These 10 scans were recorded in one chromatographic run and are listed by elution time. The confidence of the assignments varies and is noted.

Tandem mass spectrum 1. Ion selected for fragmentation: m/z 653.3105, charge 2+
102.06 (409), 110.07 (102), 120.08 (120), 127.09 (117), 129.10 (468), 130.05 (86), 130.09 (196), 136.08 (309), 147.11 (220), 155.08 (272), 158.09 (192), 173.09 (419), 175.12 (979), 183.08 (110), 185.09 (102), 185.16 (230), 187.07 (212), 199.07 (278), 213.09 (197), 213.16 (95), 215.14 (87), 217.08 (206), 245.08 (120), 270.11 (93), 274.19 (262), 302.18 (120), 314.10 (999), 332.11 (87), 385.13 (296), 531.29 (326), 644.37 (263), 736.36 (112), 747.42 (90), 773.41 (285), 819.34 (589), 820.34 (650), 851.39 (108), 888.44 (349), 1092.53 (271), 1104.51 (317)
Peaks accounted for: 102.06 [a1], 158.09 [y1-NH3], 173.09 [a2], 175.12 [y1], 183.08 [b2-H2O], 270.11 [b3-H2O], 274.19 [y2], 314.10 [internal-SED-H2O], 332.11 [internal-SED], 531.29 [y4], 644.37 [y5], 773.41 [y6], 888.44 [y7], 1104.51 [y9]
What it could be:
#1 EASEDEIQEVR selected as M+1 (fairly high)
PTMs: none; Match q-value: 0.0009; Order not fixed by the main ion series: E1-A2, S3-E4, Q8-E9

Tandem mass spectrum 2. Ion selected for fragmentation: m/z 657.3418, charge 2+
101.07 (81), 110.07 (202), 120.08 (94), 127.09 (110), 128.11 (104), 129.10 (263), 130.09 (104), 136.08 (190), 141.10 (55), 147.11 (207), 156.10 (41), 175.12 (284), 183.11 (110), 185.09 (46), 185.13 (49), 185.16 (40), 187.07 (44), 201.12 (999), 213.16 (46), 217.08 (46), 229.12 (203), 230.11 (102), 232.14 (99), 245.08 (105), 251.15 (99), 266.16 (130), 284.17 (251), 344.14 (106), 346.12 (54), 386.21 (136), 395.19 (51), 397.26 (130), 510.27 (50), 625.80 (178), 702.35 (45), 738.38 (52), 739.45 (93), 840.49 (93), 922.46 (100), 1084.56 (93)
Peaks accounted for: 101.07 [imm. Q], 110.07 [imm. H], 129.10 [y1-H2O], 130.09 [y1-NH3], 147.11 [y1], 201.12 [a2], 217.08 [internal-DE-CO], 229.12 [b2], 230.11 [internal-TQ], 245.08 [internal-DE], 251.15 [internal-LH], 266.16 [y2-H2O], 284.17 [y2], 344.14 [b3], 346.12 [internal-DET], 397.26 [y3], 739.45 [y6], 840.49 [y7], 1084.56 [y9]
What it could be:
#1 DLDETTQILHK selected as M+1 (high)
PTMs: none; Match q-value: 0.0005; Order not fixed by the main ion series: D1-L2, T6-I8

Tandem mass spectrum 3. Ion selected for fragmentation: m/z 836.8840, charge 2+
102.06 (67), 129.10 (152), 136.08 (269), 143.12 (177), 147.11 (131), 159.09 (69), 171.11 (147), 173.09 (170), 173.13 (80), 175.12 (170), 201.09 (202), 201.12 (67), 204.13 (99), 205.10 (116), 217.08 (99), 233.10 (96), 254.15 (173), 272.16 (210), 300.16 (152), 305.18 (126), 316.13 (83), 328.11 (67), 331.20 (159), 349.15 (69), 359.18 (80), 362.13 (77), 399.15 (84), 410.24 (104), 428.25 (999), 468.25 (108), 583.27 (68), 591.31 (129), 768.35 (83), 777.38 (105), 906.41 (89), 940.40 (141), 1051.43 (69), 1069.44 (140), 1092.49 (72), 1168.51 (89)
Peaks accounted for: 102.06 [imm. E], 129.10 [y1-H2O], 136.08 [imm. Y], 143.12 [a2], 147.11 [y1], 171.11 [b2], 204.13 [y2], 254.15 [b3-H2O], 272.16 [b3], 305.18 [y3], 468.25 [y4], 583.27 [y5], 768.35 [y7], 940.40 [y9], 1051.43 [y10-H2O], 1069.44 [y10], 1168.51 [y11]
What it could be:
#1 GITMTVEGDANDYTGK selected as M+1 (high)
PTMs: none; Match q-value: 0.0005; Order not fixed by the main ion series: G1-I2, M4-T5, G8-D9, A10-N11

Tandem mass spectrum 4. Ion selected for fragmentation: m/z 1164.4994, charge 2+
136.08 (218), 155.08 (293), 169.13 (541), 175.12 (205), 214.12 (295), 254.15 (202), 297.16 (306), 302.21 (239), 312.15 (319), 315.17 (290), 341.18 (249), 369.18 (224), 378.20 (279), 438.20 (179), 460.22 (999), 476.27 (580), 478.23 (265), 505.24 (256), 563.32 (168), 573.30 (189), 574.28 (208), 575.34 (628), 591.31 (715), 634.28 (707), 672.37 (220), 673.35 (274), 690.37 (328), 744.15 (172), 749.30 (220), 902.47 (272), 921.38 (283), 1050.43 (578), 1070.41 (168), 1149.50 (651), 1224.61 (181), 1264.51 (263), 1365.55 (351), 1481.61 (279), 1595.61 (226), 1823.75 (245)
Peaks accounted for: 136.08 [imm. Y], 175.12 [y1], 254.15 [internal-GPV], 312.15 [internal-PVD], 341.18 [internal-SGPV], 369.18 [internal-GPVD], 505.24 [y4], 634.28 [y5], 749.30 [y6], 921.38 [y8], 1050.43 [y9], 1149.50 [y10], 1264.51 [y11], 1595.61 [y14], 1823.75 [y16]
What it could be:
#1 YSGPVDLDDTDVETADESNER selected as M+1 (high)
PTMs: none; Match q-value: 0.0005; Order not fixed by the main ion series: Y1-V5, D6-L7, D8-T10, T14-A15, S18-E20

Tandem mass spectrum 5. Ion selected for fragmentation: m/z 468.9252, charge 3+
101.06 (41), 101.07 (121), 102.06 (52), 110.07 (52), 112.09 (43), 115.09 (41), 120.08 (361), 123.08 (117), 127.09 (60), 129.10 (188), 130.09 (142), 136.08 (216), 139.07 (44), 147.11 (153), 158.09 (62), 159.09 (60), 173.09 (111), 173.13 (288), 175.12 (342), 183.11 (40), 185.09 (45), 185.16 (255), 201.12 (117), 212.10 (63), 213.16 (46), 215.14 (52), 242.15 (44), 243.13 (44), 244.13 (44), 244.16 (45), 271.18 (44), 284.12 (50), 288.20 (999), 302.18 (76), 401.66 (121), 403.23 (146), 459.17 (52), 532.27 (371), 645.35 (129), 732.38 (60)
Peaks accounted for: 101.07 [imm. Q], 102.06 [imm. E], 112.09 [imm. R-NH3], 158.09 [y1-NH3], 173.09 [internal-TA], 173.13 [internal-SI-CO], 175.12 [y1], 183.11 [internal-SI-H2O], 185.16 [a2], 201.12 [internal-SI], 213.16 [b2], 215.14 [internal-IE-CO], 242.15 [internal-LQ], 243.13 [internal-IE], 244.13 [internal-TAA], 271.18 [y2-NH3], 288.20 [y2], 403.23 [y3], 532.27 [y4], 645.35 [y5], 732.38 [y6]
What it could be:
#1 VLQTAASSIEDLR selected as M+2 (high)
PTMs: none; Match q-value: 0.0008; Order not fixed by the main ion series: V1-L2, Q3-S7

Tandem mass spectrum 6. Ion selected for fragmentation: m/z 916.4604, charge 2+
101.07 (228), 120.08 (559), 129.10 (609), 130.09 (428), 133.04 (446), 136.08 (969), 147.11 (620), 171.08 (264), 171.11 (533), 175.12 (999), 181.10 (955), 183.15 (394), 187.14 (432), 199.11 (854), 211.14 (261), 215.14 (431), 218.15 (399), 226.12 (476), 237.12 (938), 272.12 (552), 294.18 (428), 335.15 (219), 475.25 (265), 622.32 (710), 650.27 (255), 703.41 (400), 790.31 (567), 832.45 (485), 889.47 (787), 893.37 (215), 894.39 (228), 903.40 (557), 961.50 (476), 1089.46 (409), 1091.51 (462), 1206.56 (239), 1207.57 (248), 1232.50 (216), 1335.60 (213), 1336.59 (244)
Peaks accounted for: 101.07 [imm. Q], 120.08 [imm. F], 129.10 [y1-H2O], 130.09 [y1-NH3], 147.11 [y1], 218.15 [y2], 475.25 [y4], 622.32 [y5], 832.45 [y7], 1206.56 [y11], 1207.57 [y11 M+1], 1335.60 [y12]
What it could be:
#1 LAPTLEDSDGPIFQEAK selected as M+1 (high)
PTMs: none; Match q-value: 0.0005; Order not fixed by the main ion series: L1-L5, D7-G10, P11-I12, Q14-E15

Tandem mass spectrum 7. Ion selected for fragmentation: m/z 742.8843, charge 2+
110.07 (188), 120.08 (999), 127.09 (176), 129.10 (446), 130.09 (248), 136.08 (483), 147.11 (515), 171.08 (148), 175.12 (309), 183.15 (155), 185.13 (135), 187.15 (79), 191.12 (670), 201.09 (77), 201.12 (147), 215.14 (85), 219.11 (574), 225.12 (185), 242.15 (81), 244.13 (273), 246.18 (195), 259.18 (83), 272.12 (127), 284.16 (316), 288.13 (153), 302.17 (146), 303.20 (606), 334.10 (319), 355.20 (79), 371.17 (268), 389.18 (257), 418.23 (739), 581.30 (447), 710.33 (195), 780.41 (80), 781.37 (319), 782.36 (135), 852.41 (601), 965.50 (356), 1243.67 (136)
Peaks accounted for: 120.08 [imm. F], 129.10 [y1-H2O], 130.09 [y1-NH3], 136.08 [imm. Y], 147.11 [y1], 185.13 [internal-IA], 187.15 [internal-TL-CO], 191.12 [a2], 201.09 [internal-AE], 215.14 [internal-TL], 219.11 [b2], 246.18 [y2], 272.12 [internal-AAE], 284.16 [internal-STL-H2O], 288.13 [b3-H2O], 302.17 [internal-STL], 303.20 [y3], 389.18 [b4-H2O], 418.23 [y4], 581.30 [y5], 710.33 [y6], 781.37 [y7], 852.41 [y8], 965.50 [y9]
What it could be:
#1 AFSTLIAAEYN[+0.9840]GVK (high)
PTMs: deamidation on N11; Error: -1.2 ppm; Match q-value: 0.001; Order not fixed by the main ion series: A1-F2, S3-L5

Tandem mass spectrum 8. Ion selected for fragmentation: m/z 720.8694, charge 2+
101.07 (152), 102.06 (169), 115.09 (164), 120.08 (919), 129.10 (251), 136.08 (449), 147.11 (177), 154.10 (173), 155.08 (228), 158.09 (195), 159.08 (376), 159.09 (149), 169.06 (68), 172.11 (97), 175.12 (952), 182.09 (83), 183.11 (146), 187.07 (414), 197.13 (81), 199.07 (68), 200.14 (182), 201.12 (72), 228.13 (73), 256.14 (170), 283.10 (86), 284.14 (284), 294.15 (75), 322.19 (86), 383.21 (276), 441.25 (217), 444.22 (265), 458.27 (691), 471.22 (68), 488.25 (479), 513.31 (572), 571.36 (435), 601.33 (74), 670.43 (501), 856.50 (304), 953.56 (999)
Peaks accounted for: 102.06 [imm. E], 158.09 [y1-NH3], 159.08 [a2], 159.09 [imm. W], 169.06 [b2-H2O], 175.12 [y1], 187.07 [b2], 256.14 [internal-PW-CO], 284.14 [internal-PW], 383.21 [internal-PWV], 441.25 [y4-NH3], 458.27 [y4], 571.36 [y5], 670.43 [y6], 856.50 [y7], 953.56 [y8]
What it could be:
#1 DAEGNPWVLPSVR selected as M+1 (high)
PTMs: none; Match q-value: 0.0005; Order not fixed by the main ion series: D1-A2, E3-N5, P10-V12

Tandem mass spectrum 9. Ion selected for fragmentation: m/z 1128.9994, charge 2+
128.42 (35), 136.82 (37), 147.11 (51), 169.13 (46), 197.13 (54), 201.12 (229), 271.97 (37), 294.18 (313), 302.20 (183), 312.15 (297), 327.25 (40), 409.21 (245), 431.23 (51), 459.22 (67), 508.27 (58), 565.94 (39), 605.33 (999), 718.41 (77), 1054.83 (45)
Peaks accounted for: 147.11 [y1], 169.13 [internal-PV-CO], 197.13 [internal-PV], 201.12 [a2], 294.18 [y2], 312.15 [internal-PVD], 409.21 [y3], 459.22 [internal-PVDF], 508.27 [y4], 605.33 [y5], 718.41 [y6]
What it could be:
#1 DLDGDEDDGFDETLIPVDFK selected as M+2 (fairly high)
PTMs: none; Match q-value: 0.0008; Order not fixed by the main ion series: D1-L14

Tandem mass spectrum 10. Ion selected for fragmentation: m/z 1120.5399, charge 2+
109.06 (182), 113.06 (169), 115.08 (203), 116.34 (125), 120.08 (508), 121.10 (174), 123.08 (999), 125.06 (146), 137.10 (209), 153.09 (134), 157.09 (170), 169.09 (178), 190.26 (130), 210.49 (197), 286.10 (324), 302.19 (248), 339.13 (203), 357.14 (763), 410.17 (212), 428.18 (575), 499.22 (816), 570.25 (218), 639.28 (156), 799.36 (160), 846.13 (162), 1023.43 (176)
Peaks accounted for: 120.08 [imm. F], 286.10 [b2], 339.13 [b3-H2O], 357.14 [b3], 410.17 [b4-H2O], 428.18 [b4], 499.22 [b5], 570.25 [b6], 799.36 [b9]
What it could be:
#1 [+42.0106]-DQAAAASAAADTISTLDAFTSSL (low)

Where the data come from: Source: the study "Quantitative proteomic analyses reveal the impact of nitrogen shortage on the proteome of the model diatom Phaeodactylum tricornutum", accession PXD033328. This sample is of Phaeodactylum tricornutum origin. The sample: strain: Pt1 CCMP2561; material: cells; time: 7 days. Cleavage enzyme: trypsin. The fragmentation method was HCD, and the measurements were made on Q Exactive HF.